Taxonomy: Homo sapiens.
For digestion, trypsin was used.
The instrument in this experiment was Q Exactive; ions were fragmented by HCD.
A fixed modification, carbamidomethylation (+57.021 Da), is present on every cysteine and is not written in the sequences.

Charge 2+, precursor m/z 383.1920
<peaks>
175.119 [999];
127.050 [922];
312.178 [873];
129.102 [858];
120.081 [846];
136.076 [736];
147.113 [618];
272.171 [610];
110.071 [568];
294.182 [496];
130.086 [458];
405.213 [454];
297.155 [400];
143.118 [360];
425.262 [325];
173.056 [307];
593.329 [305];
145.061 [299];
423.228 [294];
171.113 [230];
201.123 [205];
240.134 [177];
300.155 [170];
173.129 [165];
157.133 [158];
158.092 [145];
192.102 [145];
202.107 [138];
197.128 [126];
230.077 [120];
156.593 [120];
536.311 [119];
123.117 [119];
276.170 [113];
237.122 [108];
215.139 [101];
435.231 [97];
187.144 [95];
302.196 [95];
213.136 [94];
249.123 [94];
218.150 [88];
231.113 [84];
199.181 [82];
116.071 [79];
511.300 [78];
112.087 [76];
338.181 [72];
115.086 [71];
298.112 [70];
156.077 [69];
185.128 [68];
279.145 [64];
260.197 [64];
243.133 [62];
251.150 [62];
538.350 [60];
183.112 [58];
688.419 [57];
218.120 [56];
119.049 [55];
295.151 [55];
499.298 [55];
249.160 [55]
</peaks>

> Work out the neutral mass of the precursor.
764.369 Da, obtained as 2 × (m/z − 1.00728).

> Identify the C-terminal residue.
Lysine, written K.

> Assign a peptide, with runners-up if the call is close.
GDGLEFK, near certain, 99%

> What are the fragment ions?
120.081,Imm-F
129.102,y1-H2O
130.086,y1-NH3
145.061,a2
147.113,y1
173.056,b2
230.077,b3
276.170,y2-H2O
294.182,y2
300.155,internal GLE
405.213,y3-H2O
423.228,y3
536.311,y4
593.329,y5

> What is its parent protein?
Serine/threonine-protein kinase Chk1 (CHEK1, O14757), residues 446 to 452.

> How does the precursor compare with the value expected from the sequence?
Calculation gives m/z 383.1925, hence an error of -1.3 ppm.

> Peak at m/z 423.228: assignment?
At m/z 423.228: y3, corresponding to the last 3 residues (EFK), charge 1+.